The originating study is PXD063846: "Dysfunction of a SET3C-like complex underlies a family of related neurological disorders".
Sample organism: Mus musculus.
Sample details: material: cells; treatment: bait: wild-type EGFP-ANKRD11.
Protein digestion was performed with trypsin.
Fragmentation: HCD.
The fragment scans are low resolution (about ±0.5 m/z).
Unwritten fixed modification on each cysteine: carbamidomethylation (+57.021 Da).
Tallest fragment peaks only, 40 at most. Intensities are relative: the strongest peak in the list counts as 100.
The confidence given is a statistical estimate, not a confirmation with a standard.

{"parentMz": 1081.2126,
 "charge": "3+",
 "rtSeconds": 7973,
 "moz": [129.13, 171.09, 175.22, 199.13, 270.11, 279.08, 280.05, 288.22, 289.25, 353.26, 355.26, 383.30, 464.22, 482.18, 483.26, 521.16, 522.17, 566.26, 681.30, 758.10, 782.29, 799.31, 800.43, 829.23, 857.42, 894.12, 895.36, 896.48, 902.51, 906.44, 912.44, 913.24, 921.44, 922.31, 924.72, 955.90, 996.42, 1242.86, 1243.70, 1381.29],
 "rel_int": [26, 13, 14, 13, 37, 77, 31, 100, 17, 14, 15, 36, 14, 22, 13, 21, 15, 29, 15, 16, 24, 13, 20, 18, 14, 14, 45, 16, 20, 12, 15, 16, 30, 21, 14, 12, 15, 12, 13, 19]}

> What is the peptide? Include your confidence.
TPALVFEHVNNTDFKQLYQTLTDYDIR (prob. 0.99)

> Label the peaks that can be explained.
- a2+, 171.09
- y1+, 175.22
- b2+, 199.13
- b3+, 270.11
- y2+, 288.22
- b4+, 383.30
- b5-H2O+, 464.22
- b5+, 482.18
- y4+, 566.26
- y5+, 681.30
- y6+, 782.29
- y13++, 829.23
- b15++, 857.42
- y7+, 895.36
- y7+ isotope, 896.48
- y14++, 902.51
- b16-H2O++, 912.44
- b16++, 921.44
- y8+, 996.42
- y20++, 1242.86

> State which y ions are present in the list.
y1, y2, y4, y5, y6, y7, y8, y13, y14 and y20.

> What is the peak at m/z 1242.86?
Ion y20++ is the peak at m/z 1242.86: the last 20 residues (HVNNTDFKQLYQTLTDYDIR), charge 2+.

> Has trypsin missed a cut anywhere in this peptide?
1: after K15.

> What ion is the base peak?
You are looking at y2+ at m/z 288.22, which corresponds to the last 2 residues (IR), charge 1+.